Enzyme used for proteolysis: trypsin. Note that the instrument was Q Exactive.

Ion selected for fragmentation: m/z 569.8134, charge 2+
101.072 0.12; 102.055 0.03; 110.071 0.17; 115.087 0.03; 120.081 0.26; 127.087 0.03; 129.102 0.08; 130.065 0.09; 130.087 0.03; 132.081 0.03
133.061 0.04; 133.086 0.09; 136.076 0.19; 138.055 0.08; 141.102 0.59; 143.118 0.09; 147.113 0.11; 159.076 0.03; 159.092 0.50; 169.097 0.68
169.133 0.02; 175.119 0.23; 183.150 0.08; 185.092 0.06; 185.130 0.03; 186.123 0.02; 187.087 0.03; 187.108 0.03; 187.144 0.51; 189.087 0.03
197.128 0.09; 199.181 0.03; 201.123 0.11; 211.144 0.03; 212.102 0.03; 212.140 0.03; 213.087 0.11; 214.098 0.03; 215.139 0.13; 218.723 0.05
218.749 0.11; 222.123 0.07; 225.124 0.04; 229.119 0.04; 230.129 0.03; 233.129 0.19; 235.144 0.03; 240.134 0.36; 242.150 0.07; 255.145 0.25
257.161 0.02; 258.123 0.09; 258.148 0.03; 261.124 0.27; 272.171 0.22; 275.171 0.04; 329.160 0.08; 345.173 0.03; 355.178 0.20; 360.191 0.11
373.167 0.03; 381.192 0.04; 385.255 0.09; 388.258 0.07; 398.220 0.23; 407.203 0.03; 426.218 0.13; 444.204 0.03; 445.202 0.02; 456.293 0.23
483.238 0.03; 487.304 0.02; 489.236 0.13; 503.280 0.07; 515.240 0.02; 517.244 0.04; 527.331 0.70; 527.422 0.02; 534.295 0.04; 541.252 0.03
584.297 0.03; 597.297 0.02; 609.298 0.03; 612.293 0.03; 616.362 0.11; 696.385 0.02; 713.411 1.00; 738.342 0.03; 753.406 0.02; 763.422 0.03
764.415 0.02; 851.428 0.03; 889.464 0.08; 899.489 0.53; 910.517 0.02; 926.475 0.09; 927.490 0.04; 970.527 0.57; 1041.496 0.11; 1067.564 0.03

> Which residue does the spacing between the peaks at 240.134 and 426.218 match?
The interval measures 186.084 and matches tryptophan (W), residue mass 186.079.

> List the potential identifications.
APAWWAALPR
Conf.: near certain
Alternatives: none

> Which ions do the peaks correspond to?
y1 175.119, y2 272.171, y3 385.255, y4 456.293, y5 527.331, y6 713.411, y7 899.489, y8 970.527, y9++ 534.295, b2 169.097, b3 240.134, b4 426.218, b5 612.293, y2-NH3 255.145, y6-NH3 696.385, b3-H2O 222.123, a2 141.102, a3 212.140, a4 398.220, a5 584.297, internal-LP-CO 183.150, internal-AL 185.130, internal-LP 211.144, internal-AW-CO 230.129, internal-AW 258.123, internal-WAA 329.160, internal-WW-CO 345.173, internal-PAW 355.178, internal-WW 373.167, internal-AWW 444.204, internal-AWWA 515.240, immonium W 159.092

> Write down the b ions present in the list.
b2, b3, b4 and b5.

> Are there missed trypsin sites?
Missed sites: 0.

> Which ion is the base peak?
That peak, m/z 713.411, is y6: the last 6 residues (WAALPR), charge 1+.

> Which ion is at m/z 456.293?
mz=456.293; ion=y4; description=the last 4 residues (ALPR), charge 1+